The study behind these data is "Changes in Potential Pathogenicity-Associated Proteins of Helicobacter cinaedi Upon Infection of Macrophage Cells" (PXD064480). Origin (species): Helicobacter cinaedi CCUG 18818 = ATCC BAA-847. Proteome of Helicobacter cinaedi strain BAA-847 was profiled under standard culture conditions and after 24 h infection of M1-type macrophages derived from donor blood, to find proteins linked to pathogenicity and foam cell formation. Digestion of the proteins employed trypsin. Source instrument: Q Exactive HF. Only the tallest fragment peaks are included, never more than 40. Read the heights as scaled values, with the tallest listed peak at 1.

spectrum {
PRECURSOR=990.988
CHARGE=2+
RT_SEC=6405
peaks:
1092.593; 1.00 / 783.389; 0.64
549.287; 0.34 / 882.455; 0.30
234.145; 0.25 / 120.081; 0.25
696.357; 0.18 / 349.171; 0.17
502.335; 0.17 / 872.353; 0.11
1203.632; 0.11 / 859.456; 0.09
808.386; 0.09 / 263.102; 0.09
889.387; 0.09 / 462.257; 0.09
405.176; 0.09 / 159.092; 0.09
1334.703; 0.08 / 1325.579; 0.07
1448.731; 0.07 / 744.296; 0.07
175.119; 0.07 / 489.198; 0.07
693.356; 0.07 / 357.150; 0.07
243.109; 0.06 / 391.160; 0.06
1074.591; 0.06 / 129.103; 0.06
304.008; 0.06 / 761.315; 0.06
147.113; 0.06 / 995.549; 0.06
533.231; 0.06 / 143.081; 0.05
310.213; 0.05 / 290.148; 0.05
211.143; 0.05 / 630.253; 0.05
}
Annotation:
120.081 → imm F
129.103 → y1-H2O
143.081 → b2
147.113 → y1
211.143 → internal PI
234.145 → y2
243.109 → internal QN
263.102 → internal FD
290.148 → b3
310.213 → internal PIV
349.171 → y3
357.150 → internal QNN
391.160 → internal FDQ
405.176 → b4
462.257 → y4
533.231 → b5
549.287 → y5
630.253 → b6-NH3
696.357 → y6
744.296 → b7-NH3
761.315 → b7
783.389 → y7
872.353 → b8-NH3
882.455 → y8
889.387 → b8
995.549 → y9
1074.591 → y10-H2O
1092.593 → y10
1203.632 → y11-NH3
1334.703 → y12
1448.731 → y13
What it could be: {"AAFDQNNQPIVSFSLDSK": "99%"}
Modified residues: none
Elemental formula: C87H133N23O30
Calculated monoisotopic mass: 1979.9589 Da
Intensity explained: 86%
Bond coverage: 16 of 17
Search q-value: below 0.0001
Source protein: Protein translocase subunit SecD (secD, A0AAI8QGP3)
Protein positions: 309-326
Protein's organism: Helicobacter cinaedi